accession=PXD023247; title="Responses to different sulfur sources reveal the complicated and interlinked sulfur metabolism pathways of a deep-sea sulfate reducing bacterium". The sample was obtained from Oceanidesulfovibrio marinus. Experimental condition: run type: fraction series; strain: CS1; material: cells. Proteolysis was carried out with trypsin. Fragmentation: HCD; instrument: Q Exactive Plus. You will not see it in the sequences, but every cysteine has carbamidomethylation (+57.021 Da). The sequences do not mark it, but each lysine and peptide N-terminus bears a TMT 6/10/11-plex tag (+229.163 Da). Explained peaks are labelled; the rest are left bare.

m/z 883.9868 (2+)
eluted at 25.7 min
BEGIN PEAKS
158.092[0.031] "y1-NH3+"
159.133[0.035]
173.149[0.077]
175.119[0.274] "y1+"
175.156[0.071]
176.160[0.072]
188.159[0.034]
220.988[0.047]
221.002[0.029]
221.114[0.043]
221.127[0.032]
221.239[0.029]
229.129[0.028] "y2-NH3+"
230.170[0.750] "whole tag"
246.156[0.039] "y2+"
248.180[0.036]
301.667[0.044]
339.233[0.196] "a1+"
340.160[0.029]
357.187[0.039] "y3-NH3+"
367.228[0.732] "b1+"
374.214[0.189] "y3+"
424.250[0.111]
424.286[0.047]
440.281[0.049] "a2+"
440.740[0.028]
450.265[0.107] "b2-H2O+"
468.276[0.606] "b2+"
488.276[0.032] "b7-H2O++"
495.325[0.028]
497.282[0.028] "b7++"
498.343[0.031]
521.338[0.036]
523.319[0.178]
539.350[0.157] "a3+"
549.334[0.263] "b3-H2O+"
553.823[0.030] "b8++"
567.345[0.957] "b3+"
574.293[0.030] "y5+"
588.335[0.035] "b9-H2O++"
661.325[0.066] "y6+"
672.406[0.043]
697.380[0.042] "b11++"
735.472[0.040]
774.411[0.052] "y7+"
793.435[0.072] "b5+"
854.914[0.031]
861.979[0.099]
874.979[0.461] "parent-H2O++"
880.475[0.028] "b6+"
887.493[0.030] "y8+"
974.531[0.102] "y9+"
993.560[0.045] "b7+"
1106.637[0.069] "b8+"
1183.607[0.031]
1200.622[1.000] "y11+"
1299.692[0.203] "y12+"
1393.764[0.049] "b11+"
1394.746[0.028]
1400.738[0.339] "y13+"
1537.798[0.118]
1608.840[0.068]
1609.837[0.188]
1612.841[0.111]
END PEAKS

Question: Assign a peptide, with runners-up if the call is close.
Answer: HTVPESLISAEQAR (99%)

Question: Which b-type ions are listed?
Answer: b1, b2, b3, b5, b6, b7, b8 and b11.

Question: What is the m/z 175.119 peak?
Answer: m/z 175.119, ion y1+, the last residue (R), charge 1+.

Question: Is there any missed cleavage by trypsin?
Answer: Missed cleavages: none.